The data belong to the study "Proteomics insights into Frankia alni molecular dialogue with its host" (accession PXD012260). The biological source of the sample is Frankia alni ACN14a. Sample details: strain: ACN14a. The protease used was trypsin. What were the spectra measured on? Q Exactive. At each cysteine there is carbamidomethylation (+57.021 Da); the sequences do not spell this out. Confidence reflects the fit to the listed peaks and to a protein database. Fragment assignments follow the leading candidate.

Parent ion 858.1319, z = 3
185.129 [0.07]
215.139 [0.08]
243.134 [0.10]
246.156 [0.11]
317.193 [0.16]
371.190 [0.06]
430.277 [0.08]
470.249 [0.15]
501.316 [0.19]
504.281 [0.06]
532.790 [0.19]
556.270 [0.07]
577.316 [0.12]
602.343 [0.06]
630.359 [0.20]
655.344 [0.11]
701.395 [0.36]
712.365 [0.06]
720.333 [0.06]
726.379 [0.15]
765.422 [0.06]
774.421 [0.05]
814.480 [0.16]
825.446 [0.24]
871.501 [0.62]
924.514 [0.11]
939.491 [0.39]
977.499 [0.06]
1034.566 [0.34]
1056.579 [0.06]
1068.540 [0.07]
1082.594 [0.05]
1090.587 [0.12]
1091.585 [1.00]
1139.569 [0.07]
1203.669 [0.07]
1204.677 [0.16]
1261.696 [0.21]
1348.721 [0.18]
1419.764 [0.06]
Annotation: 185.129 = internal LA | 215.139 = a2 | 243.134 = b2 | 246.156 = y2 | 317.193 = y3 | 371.190 = b3 | 430.277 = y4 | 501.316 = y5 | 556.270 = b5 | 630.359 = y6 | 655.344 = b6 | 701.395 = y7 | 726.379 = b7 | 774.421 = y17^2+ | 814.480 = y8 | 825.446 = b8 | 871.501 = y9 | 924.514 = b9 | 1034.566 = y10 | 1082.594 = b11 | 1091.585 = y11 | 1204.677 = y12 | 1261.696 = y13 | 1348.721 = y14 | 1419.764 = y15
Proposed peptides:
#1 IEQGQVAVVTGAASGIGYGLAEALAAR [99%]
PTMs: none
Chemical formula: C112H186N32O37
Precursor error: +3.2 ppm
Explained intensity: 76%
Bonds covered: 23 of 26
Source protein: Short chain dehydrogenase (FRAAL3052, Q0RLA9)
Location: 3-29
Organism: Frankia alni
Neutral mass: 2571.374 Da